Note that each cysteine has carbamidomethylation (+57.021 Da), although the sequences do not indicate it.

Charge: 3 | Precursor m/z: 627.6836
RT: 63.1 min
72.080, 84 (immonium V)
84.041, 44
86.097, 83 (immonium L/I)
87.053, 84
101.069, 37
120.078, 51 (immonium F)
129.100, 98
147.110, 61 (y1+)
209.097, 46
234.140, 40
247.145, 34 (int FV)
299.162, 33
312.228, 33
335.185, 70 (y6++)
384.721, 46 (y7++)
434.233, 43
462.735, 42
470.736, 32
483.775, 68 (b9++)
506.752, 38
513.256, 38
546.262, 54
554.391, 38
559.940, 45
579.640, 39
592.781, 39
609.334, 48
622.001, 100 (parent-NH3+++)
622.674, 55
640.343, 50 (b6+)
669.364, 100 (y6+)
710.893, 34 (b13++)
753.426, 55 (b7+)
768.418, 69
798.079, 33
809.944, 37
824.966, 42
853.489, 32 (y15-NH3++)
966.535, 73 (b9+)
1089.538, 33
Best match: ASIRPDIVNFVHANISK
How sure: very likely
Could also be: -
Modified residues: none
Intensity explained: 45%
Protein: 60S ribosomal protein L4 (L484_003849, W9S2S7)
Residues: 36-52
Order not fixed by the main ion series: A1-D6, V8-N9, H12-A13, N14-S16

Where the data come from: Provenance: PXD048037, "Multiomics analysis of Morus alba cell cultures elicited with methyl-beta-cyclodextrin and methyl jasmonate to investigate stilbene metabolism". In terms of species, the sample is from Morus alba. The sample: material: suspension culture cells; extract: total protein, phenol extraction, tryptic digest. For digestion, trypsin was used. Fragmentation was carried out by CID, with 6550 iFunnel Q-TOF LC/MS as the instrument.